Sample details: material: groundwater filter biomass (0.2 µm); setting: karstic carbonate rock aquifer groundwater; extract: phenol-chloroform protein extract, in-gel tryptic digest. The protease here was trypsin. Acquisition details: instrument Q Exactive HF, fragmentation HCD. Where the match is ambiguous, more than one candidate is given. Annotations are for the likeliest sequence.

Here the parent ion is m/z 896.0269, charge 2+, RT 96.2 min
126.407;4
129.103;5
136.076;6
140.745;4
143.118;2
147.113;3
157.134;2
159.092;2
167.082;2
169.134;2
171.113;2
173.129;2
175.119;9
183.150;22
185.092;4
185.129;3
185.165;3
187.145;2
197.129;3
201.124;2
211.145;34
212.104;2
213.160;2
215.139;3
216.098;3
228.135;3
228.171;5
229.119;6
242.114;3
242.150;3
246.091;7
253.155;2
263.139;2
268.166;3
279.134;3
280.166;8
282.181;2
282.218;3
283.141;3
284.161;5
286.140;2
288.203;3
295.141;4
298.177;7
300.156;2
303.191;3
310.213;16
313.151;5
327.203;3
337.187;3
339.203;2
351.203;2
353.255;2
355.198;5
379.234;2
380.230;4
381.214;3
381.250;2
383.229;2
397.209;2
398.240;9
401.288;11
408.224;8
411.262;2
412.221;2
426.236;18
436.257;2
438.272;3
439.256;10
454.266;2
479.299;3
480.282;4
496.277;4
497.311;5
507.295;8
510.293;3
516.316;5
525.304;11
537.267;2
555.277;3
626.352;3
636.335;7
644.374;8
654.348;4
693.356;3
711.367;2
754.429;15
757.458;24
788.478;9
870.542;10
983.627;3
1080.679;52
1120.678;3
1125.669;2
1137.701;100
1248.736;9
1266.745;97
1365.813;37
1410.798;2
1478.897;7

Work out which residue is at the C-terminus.
That is arginine (R).

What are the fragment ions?
y1 at 175.119; y2 at 288.203; y3 at 401.288; y4 at 516.316; y5 at 644.374; y6 at 757.458; y7 at 870.542; y8 at 983.627; y9 at 1080.679; y10 at 1137.701; y11 at 1266.745; y12 at 1365.813; y13 at 1478.897; y14 2+ at 788.478; b3 at 216.098; b4 at 313.151; b5 at 426.236; b6 at 525.304; b7 at 654.348; b8 at 711.367; y10-NH3 at 1120.678; y11-H2O at 1248.736; b4-H2O at 295.141; b5-H2O at 408.224; b6-H2O at 507.295; b7-H2O at 636.335; b8-H2O at 693.356; a5 at 398.240; a6 at 497.311; a7 at 626.352; int. SP-H2O at 167.082; int. PL-CO at 183.150; int. SP at 185.092; int. LV-CO at 185.165; int. VE-CO at 201.124; int. PL at 211.145; int. LV at 213.160; int. VE at 229.119; int. GSP at 242.114; int. LQ at 242.150; int. GPL at 268.166; int. SPL-H2O at 280.166; int. VEG at 286.140; int. SPL at 298.177; int. PLV at 310.213; int. GSPL at 355.198; int. GPLI at 381.250; int. EGPL at 397.209; int. PLVE at 439.256; int. PLVEG at 496.277

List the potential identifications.
AGSPLVEGPLILQDILR (prob. 99%)

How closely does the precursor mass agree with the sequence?
The deviation from the calculated m/z of 896.0224 is +5.1 ppm.

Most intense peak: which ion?
It is y10 at m/z 1137.701: the last 10 residues (GPLILQDILR), charge 1+.